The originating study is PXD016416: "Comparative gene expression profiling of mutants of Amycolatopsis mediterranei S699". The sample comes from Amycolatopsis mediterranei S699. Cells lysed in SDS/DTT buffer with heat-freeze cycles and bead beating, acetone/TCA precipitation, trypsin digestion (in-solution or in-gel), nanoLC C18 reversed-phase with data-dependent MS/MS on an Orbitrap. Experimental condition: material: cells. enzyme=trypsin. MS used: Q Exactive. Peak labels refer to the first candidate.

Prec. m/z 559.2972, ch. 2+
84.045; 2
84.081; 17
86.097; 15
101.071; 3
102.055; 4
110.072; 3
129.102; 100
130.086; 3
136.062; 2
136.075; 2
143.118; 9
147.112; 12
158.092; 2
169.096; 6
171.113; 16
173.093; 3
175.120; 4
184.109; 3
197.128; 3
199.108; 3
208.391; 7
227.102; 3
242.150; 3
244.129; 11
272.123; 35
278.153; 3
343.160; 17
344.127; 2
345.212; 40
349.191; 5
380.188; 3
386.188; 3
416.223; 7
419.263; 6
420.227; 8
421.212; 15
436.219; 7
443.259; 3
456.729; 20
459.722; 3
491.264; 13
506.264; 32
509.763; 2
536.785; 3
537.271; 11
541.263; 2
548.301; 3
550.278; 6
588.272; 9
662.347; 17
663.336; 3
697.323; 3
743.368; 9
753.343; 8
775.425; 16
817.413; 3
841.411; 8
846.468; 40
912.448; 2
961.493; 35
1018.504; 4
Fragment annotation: 147.11 y1 | 419.26 y4 | 548.30 y5 | 662.35 y6 | 775.43 y7 | 846.47 y8 | 961.49 y9 | 272.12 b2 | 343.16 b3 | 130.09 y1-17 | 129.10 a1 | 244.13 a2 | 84.05 immonium E-18 | 84.08 immonium K-17 | 86.10 immonium L/I | 102.06 immonium E
Top candidate: (+57.02)-VDALNESGKK (possible, 50%) or VD(+57.02)ALNESGKK (possible, 40%)
Too few site-determining ions to place the modification firmly.
Protein match: Small ribosomal subunit protein uS19 (rpsS, A0A9R0NRB4)
Position in protein: 19-28